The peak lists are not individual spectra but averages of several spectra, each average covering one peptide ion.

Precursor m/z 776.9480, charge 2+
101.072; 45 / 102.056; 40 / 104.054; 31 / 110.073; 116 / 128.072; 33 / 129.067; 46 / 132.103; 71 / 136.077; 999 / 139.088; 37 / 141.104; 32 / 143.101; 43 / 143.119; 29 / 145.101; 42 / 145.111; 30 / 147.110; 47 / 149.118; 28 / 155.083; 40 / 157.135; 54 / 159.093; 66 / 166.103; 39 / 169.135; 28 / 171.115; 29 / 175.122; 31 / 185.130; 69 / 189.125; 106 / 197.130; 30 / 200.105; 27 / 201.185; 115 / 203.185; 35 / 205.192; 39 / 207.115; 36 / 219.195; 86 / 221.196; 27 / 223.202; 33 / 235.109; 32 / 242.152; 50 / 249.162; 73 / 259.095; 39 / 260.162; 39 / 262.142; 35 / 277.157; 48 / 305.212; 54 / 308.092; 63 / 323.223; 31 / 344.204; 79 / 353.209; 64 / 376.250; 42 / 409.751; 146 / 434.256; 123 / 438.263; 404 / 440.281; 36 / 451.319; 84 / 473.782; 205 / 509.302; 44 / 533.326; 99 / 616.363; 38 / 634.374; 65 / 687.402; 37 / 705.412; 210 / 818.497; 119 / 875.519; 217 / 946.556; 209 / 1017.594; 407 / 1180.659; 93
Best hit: [+304.2054]-EVTALGAAYLAGL 99%
Modifications: an iTRAQ 8-plex tag on the N-terminus | Calculated monoisotopic mass: 1551.8815 Da | Intensity explained: 60%
Matched peaks: 101.072 internal-GA-CO; 102.056 imm E; 129.067 internal-GA; 132.103 y1+; 136.077 imm Y; 157.135 internal-AL-CO; 171.115 y2-H2O+; 185.130 internal-AL; 189.125 y2+; 200.105 internal-GAA; 207.115 internal-AY-CO; 235.109 internal-AY; 242.152 y3-H2O+; 249.162 internal-YL-CO; 260.162 y3+; 277.157 internal-YL; 305.212 whole tag; 434.256 b1+; 533.326 b2+; 616.363 b3-H2O+; 634.374 b3+; 687.402 b4-H2O+; 705.412 b4+; 818.497 b5+; 875.519 b6+; 946.556 b7+; 1017.594 b8+; 1180.659 b9+

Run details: Source species: Escherichia coli. MS2 fragmentation method: HCD.